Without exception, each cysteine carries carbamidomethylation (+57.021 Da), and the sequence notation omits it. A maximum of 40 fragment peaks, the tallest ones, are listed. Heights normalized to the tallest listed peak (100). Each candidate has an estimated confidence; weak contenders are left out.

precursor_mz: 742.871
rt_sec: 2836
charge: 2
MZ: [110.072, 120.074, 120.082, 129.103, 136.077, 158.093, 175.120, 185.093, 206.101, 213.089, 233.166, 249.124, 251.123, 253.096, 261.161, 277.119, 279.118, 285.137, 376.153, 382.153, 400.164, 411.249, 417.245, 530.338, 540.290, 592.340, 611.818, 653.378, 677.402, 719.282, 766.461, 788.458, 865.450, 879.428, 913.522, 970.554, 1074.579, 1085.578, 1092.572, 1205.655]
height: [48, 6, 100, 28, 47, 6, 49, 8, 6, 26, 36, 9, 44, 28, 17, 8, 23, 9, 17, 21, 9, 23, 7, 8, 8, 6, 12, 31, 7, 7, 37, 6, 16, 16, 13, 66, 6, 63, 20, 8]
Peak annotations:
y1 +R 175.120
y3 +VH 411.249
y4 +E 540.290
y5 +L 653.378
y6 +L 766.461
y7 +F 913.522
y8 +G 970.554
y9 +D 1085.578
y10^2 +H 611.818
b3 +DFH 400.164
b6 +DGF 719.282
y1-NH3 158.093
b3-H2O 382.153
int FL-CO 233.166
int HD 253.096
int FL 261.161
int FH 285.137
immonium H 110.072
immonium F 120.082
Proposed peptide: DFHDGFLLEVHR (very strong)
PTMs: none | Formula: C68H97N19O19 | Theoretical neutral mass: 1483.7208 Da | Intensity explained: 65% | Cleavages seen: 9 of 11 | Protein match: Centrosomal protein of 76 kDa (CEP76, Q8TAP6) | Neutral mass: 1483.727 Da

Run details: The analysed material came from Homo sapiens. Fragmentation: HCD.